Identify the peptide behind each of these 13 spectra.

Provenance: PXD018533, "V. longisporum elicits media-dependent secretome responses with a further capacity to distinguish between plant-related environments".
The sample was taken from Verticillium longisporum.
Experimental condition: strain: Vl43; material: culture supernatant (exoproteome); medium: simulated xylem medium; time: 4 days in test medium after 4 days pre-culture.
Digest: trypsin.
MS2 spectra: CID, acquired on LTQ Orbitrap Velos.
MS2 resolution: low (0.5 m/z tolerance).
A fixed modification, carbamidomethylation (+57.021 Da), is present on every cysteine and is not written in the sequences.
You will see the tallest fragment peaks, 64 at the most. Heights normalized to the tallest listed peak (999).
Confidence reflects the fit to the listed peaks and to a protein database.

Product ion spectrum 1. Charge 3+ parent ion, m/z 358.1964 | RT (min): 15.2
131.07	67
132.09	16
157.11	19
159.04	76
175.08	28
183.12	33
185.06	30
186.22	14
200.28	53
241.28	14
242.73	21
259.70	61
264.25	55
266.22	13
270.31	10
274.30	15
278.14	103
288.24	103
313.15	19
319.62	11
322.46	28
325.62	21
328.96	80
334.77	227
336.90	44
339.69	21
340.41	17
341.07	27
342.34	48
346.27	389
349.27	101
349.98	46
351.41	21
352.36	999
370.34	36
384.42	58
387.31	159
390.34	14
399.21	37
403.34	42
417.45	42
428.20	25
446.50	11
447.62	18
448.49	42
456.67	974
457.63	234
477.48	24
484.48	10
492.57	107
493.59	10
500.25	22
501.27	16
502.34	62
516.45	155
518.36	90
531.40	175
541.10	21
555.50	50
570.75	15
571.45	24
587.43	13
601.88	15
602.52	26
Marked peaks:
  175.08 y1
  288.24 y2
  417.45 y3
  518.36 y4
  259.70 y4 2+
  387.31 b3
  555.50 b5
  278.14 b5 2+
  334.77 y6-H2O 2+
  352.36 p-H2O 3+
Shortlist: {"TREPATELR": "99%"}

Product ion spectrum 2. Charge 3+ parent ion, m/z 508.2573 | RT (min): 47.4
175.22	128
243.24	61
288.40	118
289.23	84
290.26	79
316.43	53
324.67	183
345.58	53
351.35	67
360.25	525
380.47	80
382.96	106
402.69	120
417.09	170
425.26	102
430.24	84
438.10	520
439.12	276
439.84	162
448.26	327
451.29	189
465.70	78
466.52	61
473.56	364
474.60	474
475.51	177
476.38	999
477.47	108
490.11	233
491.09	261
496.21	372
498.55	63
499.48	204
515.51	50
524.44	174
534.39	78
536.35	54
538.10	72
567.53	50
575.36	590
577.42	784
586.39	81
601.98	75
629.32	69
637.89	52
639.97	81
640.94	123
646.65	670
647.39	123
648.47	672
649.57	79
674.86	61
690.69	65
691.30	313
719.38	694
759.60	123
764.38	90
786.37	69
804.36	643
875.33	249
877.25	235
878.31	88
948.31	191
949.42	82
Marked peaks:
  175.22 y1
  288.40 y2
  448.26 y3
  577.42 y4
  648.47 y5
  324.67 y5 2+
  719.38 y6
  360.25 y6 2+
  417.09 y7 2+
  640.94 y11 2+
  243.24 b2
  691.30 b6
  804.36 b7
  402.69 b7 2+
  875.33 b8
  438.10 b8 2+
  473.56 b9 2+
  674.86 b12 2+
  430.24 y3-H2O
  351.35 y6-H2O 2+
  786.37 b7-H2O
  649.57 y5 13C
Shortlist: {"LEVYDAIAAECLR": "99%"}

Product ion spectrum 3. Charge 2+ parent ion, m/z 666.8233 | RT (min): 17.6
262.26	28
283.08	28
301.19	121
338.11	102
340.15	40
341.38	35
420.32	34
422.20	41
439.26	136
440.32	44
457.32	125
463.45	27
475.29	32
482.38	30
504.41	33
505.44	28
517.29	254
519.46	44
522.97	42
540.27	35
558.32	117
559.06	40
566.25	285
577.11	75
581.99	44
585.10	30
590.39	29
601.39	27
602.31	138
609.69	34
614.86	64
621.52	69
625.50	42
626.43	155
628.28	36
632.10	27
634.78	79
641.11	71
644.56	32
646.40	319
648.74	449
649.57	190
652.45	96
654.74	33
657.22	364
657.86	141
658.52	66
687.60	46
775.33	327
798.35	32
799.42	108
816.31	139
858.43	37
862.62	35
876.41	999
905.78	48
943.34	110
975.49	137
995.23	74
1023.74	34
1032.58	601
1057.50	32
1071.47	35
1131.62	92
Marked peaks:
  420.32 y4
  517.29 y5
  646.40 y6
  775.33 y7
  876.41 y8
  975.49 y9
  1032.58 y10
  1131.62 y11
  566.25 y11 2+
  301.19 b3
  457.32 b5
  558.32 b6
  816.31 b8
  628.28 y6-H2O
  858.43 y8-H2O
  283.08 b3-H2O
  340.15 b4-H2O
  439.26 b5-H2O
  540.27 b6-H2O
  798.35 b8-H2O
  799.42 b8-NH3
  657.86 p-H2O 2+
Shortlist: {"NSVGVTEEPTSGR": "99%"}

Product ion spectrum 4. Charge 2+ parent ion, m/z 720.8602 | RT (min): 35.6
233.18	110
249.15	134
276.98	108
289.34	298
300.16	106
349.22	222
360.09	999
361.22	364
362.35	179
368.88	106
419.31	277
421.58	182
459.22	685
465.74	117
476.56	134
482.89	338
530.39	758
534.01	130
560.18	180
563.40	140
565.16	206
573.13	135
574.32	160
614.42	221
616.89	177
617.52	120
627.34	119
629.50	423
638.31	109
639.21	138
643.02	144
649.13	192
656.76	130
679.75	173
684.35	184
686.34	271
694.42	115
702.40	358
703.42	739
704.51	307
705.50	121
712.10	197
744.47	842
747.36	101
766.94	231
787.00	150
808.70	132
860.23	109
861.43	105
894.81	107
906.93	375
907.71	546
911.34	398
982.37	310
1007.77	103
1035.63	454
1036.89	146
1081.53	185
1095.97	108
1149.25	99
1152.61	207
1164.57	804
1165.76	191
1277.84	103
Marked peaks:
  289.34 y3
  360.09 y4
  459.22 y5
  530.39 y6
  629.50 y7
  744.47 y8
  907.71 y9
  1035.63 y10
  1164.57 y11
  1277.84 y12
  276.98 b2
  911.34 b7
  982.37 b8
  1081.53 b9
  1152.61 b10
  249.15 a2
  712.10 p-H2O 2+
  1165.76 y11 13C
Shortlist: {"YLEQYDVAVAGGR": "99%"}

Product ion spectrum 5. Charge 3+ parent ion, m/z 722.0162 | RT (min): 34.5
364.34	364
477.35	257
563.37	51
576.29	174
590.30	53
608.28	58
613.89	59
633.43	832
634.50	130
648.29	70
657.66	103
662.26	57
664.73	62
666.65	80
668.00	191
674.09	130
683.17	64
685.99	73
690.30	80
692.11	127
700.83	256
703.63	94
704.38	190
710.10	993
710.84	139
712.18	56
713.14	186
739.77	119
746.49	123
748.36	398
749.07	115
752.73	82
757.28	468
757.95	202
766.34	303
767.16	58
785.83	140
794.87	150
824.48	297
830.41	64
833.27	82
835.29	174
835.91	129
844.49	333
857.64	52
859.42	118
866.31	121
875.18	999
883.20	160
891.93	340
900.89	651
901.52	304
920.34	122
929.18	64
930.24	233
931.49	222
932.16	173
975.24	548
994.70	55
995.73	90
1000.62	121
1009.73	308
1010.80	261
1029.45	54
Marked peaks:
  364.34 y3
  477.35 y4
  576.29 y5
  633.43 y6
  746.49 y7
  824.48 y15 2+
  875.18 y16 2+
  931.49 y17 2+
  975.24 y18 2+
  994.70 b10
  666.65 b13 2+
  710.10 b14 2+
  766.34 b15 2+
  794.87 b16 2+
  844.49 b17 2+
  900.89 b18 2+
  1009.73 b20 2+
  613.89 b12-H2O 2+
  1000.62 b20-H2O 2+
  634.50 y6 13C
Shortlist: {"GSASITPHDQYSSSIGVLGCK": "99%"}

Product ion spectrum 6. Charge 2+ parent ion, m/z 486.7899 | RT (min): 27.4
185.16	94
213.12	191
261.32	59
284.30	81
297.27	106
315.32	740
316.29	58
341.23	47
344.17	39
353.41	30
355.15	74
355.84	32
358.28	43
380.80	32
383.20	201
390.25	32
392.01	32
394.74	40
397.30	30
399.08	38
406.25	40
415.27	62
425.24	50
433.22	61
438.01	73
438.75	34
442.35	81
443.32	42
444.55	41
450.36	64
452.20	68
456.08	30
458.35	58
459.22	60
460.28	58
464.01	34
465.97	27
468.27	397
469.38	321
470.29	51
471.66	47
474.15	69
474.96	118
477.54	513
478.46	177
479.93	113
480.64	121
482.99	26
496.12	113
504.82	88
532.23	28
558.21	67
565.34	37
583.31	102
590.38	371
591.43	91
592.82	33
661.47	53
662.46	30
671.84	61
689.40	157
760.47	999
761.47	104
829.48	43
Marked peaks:
  261.32 y2
  390.25 y3
  590.38 y5
  689.40 y6
  760.47 y7
  213.12 b2
  284.30 b3
  383.20 b4
  496.12 b5
  583.31 b6
  459.22 y4-H2O
  565.34 b6-H2O
  185.16 a2
  591.43 y5 13C
  761.47 y7 13C
Shortlist: {"VIAVLSENK": "99%"}

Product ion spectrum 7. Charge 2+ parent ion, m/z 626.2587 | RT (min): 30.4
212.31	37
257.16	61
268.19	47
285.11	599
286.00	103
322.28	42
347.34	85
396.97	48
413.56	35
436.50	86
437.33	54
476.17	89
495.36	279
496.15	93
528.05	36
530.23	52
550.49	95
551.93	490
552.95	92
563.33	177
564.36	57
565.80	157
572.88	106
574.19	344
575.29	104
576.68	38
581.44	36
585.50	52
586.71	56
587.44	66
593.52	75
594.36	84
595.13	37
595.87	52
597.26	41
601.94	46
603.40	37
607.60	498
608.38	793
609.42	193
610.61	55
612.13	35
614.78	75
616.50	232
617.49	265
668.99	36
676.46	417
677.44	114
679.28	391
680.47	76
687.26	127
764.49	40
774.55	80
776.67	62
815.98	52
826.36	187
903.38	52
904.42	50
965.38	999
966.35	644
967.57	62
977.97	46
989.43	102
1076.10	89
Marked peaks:
  322.28 y2
  679.28 y6
  826.36 y7
  989.43 y8
  495.36 y8 2+
  687.26 b6
  612.13 b5-H2O
  617.49 p-H2O 2+
  680.47 y6 13C
Shortlist: {"FDYM[Oxidation]GGENFR": "90%"}

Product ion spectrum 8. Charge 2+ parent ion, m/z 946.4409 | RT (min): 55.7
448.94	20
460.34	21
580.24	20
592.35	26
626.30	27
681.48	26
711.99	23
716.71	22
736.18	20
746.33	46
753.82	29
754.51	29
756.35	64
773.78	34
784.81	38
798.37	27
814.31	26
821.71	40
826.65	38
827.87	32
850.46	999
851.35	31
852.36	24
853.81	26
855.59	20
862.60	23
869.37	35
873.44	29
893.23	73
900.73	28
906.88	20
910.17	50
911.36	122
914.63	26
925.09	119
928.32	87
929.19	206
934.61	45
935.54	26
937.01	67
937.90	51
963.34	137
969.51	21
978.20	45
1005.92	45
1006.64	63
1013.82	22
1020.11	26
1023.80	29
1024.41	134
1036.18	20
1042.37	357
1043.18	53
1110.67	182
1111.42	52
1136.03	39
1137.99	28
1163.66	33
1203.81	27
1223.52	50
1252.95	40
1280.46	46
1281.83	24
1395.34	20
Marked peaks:
  850.46 y8
  963.34 y9
  1110.67 y10
  1223.52 y11
  929.19 b8
  1042.37 b9
  736.18 y7-NH3
  580.24 b5-H2O
  911.36 b8-H2O
  1024.41 b9-H2O
  851.35 y8 13C
  1043.18 b9 13C
Shortlist: {"STM[Oxidation]FDALFIPGGEESFK": "90%"}

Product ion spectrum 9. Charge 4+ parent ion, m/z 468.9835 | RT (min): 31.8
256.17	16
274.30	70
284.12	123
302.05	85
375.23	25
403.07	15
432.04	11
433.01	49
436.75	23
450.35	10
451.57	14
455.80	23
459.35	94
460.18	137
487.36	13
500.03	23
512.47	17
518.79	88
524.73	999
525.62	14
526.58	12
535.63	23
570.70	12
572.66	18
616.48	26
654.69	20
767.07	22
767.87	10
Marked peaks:
  616.48 y5
  500.03 y9 2+
  535.63 y10 2+
  436.75 y12 3+
  524.73 y14 3+
  302.05 b2
  518.79 y14-H2O 3+
  284.12 b2-H2O
  274.30 a2
Shortlist: {"DWYTTHAPVSVEDKPK": "90%"}

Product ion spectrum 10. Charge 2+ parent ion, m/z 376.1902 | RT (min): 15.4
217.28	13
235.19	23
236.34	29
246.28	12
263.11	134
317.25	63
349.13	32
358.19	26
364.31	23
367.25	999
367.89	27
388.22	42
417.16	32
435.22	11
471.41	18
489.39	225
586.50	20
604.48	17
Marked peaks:
  317.25 y3
  388.22 y4
  489.39 y5
  263.11 b2
  364.31 b3
  435.22 b4
  586.50 y6-H2O
  417.16 b4-H2O
  235.19 a2
  367.25 p-H2O 2+
Shortlist: {"FDTAAAR": "99%"}

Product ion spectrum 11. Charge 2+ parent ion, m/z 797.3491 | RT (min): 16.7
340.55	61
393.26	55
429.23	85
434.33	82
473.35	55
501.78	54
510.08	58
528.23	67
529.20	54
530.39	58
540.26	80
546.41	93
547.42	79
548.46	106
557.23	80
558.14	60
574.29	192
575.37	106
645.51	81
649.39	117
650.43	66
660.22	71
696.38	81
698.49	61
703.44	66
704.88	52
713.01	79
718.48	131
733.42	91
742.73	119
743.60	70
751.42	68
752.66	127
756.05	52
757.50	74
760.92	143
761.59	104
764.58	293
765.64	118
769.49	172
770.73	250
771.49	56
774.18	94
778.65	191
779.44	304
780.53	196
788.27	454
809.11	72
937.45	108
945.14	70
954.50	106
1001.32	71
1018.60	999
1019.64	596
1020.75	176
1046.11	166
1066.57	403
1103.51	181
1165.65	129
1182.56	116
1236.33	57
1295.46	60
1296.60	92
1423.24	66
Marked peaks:
  434.33 y4
  548.46 y6
  649.39 y7
  937.45 y9
  1066.57 y10
  1165.65 y11
  718.48 y14 2+
  429.23 b5
  528.23 b6
  1103.51 b11
  473.35 y5-H2O
  530.39 y6-H2O
  645.51 y13-H2O 2+
  757.50 a8
  788.27 p-H2O 2+
Shortlist: {"SAQAAVEQCTGGDSGR": "99%"}

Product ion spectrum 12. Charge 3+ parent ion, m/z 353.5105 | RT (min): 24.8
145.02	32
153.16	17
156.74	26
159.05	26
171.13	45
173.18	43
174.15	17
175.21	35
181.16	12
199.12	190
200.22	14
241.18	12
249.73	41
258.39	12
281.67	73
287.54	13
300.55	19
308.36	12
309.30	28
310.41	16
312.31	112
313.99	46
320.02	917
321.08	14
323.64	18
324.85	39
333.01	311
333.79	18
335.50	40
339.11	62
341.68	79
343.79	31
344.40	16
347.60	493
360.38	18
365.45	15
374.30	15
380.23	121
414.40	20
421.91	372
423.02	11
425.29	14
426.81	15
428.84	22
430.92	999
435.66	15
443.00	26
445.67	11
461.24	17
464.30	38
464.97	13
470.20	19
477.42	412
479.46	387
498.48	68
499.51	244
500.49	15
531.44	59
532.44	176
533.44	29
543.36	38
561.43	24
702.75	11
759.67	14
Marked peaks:
  175.21 y1
  312.31 y2
  156.74 y2 2+
  498.48 y3
  249.73 y3 2+
  380.23 y6 2+
  430.92 y7 2+
  479.46 y8 2+
  320.02 y8 3+
  199.12 b2
  561.43 b6
  443.00 b8 2+
  421.91 y7-H2O 2+
  543.36 b6-H2O
  171.13 a2
  347.60 p-H2O 3+
  159.05 immonium W
Shortlist: {"TPTGGFWHR": "99%"}

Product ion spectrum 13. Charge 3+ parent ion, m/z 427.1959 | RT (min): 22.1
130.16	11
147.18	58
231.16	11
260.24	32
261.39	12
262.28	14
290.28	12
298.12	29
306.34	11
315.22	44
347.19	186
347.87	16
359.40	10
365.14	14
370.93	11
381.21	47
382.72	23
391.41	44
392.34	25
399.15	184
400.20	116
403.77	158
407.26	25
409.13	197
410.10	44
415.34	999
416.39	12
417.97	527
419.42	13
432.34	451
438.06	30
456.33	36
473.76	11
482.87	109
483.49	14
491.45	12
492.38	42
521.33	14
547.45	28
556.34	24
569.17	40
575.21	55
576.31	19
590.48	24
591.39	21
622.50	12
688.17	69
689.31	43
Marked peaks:
  409.13 y3
  556.34 y4
  347.19 y5 2+
  403.77 y6 2+
  432.34 y7 2+
  482.87 y8 2+
  547.45 y9 2+
  298.12 b3-H2O
  399.15 b4-H2O
  410.10 y3 13C
Shortlist: {"EGETGLHM[Oxidation]FSR": "99%"}